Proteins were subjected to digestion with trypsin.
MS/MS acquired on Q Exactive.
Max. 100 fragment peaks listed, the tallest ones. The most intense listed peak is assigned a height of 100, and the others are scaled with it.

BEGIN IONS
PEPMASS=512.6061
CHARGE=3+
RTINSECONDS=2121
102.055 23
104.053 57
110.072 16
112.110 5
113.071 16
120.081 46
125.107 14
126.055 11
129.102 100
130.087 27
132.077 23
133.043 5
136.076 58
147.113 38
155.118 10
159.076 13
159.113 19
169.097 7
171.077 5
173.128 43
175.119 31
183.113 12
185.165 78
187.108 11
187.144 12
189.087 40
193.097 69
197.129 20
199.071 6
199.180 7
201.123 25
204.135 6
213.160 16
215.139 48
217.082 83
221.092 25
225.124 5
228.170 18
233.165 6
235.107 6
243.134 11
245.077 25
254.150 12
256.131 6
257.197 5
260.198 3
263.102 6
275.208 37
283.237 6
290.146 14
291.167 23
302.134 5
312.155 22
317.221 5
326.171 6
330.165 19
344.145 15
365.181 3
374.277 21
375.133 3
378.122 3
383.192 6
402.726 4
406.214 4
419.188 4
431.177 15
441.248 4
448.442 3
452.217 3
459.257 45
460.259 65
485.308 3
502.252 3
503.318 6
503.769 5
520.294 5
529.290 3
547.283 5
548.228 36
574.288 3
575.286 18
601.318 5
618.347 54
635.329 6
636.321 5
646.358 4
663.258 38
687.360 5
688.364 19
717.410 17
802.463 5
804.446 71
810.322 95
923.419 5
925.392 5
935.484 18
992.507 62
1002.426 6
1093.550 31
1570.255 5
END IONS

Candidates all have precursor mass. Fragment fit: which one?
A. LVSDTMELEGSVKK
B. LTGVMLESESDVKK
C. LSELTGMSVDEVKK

Candidate C: LSELTGMSVDEVKK.

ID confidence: almost certain
Explained peaks: y1 +K at 147.113 | y2 +K at 275.208 | y3 +V at 374.277 | y4 +E at 503.318 | y5 +D at 618.347 | y6 +V at 717.410 | y7 +S at 804.446 | y7²⁺ at 402.726 | y8 +M at 935.484 | y9 +G at 992.507 | y10 +T at 1093.550 | y10²⁺ at 547.283 | b2 +LS at 201.123 | b3 +E at 330.165 | b6 +LTG at 601.318 | y1-H2O at 129.102 | y1-NH3 at 130.087 | y2-H2O at 257.197 | y4-H2O at 485.308 | b2-H2O at 183.113 | b3-H2O at 312.155 | a2 at 173.128 | internal-SVD at 302.134 | internal-VDE at 344.145 | internal-SVDE at 431.177 | immonium E at 102.055 | immonium M at 104.053